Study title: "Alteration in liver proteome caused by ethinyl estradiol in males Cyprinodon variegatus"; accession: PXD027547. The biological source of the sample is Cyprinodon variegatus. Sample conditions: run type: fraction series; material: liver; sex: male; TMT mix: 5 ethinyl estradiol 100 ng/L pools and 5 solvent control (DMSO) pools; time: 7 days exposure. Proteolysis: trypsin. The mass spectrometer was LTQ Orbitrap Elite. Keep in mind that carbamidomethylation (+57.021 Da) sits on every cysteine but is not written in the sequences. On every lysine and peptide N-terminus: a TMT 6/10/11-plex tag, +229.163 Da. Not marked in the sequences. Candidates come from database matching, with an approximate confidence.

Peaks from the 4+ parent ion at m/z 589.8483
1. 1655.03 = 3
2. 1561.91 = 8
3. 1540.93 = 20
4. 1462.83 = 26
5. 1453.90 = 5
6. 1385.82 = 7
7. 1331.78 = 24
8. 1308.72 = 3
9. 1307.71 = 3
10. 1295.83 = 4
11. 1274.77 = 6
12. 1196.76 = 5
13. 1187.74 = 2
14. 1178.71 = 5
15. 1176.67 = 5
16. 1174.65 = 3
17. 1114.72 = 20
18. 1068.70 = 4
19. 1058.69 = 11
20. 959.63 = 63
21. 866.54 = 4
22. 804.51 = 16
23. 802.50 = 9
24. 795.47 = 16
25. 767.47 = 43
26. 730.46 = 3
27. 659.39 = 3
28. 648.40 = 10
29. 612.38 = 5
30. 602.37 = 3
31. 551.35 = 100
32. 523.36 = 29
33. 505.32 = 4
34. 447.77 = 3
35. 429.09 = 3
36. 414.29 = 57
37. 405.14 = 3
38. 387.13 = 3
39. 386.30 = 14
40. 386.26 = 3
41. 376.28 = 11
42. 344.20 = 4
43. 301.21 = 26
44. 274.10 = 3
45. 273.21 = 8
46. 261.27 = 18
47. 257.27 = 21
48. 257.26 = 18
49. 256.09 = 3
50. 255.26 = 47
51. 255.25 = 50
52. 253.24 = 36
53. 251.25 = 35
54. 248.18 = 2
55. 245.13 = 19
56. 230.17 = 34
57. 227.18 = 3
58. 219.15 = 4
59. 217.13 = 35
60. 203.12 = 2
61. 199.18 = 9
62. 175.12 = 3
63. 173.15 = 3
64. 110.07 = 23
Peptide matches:
- ALHPFVMGSEVPKEK [0.99]
Elemental formula: C100[13C]12H181N22[15N]3O27S; Monoisotopic mass: 2355.3593 Da; Cleavages seen: 13 of 14; From protein: glutathione transferase (A0A3Q2FE54); Position in protein: 117-131; Organism: Cyprinodon variegatus; Precursor neutral mass: 2355.364 Da; Residues whose order the peaks leave open: P12-K13
Peak assignments:
1. 1655.03 = 3 <unknown>
2. 1561.91 = 8 <y10>
3. 1540.93 = 20 <unknown>
4. 1462.83 = 26 <y9>
5. 1453.90 = 5 <unknown>
6. 1385.82 = 7 <unknown>
7. 1331.78 = 24 <y8>
8. 1308.72 = 3 <unknown>
9. 1307.71 = 3 <unknown>
10. 1295.83 = 4 <unknown>
11. 1274.77 = 6 <y7>
12. 1196.76 = 5 <unknown>
13. 1187.74 = 2 <y6>
14. 1178.71 = 5 <unknown>
15. 1176.67 = 5 <unknown>
16. 1174.65 = 3 <unknown>
17. 1114.72 = 20 <unknown>
18. 1068.70 = 4 <unknown>
19. 1058.69 = 11 <y5>
20. 959.63 = 63 <y4>
21. 866.54 = 4 <unknown>
22. 804.51 = 16 <unknown>
23. 802.50 = 9 <unknown>
24. 795.47 = 16 <b5>
25. 767.47 = 43 <unknown>
26. 730.46 = 3 <unknown>
27. 659.39 = 3 <unknown>
28. 648.40 = 10 <b4>
29. 612.38 = 5 <unknown>
30. 602.37 = 3 <unknown>
31. 551.35 = 100 <b3>
32. 523.36 = 29 <a3>
33. 505.32 = 4 <y2>
34. 447.77 = 3 <b6 2+>
35. 429.09 = 3 <unknown>
36. 414.29 = 57 <b2>
37. 405.14 = 3 <MGSE internal>
38. 387.13 = 3 <unknown>
39. 386.30 = 14 <a2>
40. 386.26 = 3 <unknown>
41. 376.28 = 11 <y1>
42. 344.20 = 4 <PFV internal>
43. 301.21 = 26 <b1>
44. 274.10 = 3 <GSE internal>
45. 273.21 = 8 <a1>
46. 261.27 = 18 <unknown>
47. 257.27 = 21 <unknown>
48. 257.26 = 18 <unknown>
49. 256.09 = 3 <GSE-H2O internal>
50. 255.26 = 47 <unknown>
51. 255.25 = 50 <unknown>
52. 253.24 = 36 <unknown>
53. 251.25 = 35 <unknown>
54. 248.18 = 2 <unknown>
55. 245.13 = 19 <PF internal>
56. 230.17 = 34 <intact tag>
57. 227.18 = 3 <unknown>
58. 219.15 = 4 <unknown>
59. 217.13 = 35 <PF-CO internal>
60. 203.12 = 2 <unknown>
61. 199.18 = 9 <unknown>
62. 175.12 = 3 <unknown>
63. 173.15 = 3 <unknown>
64. 110.07 = 23 <immonium H>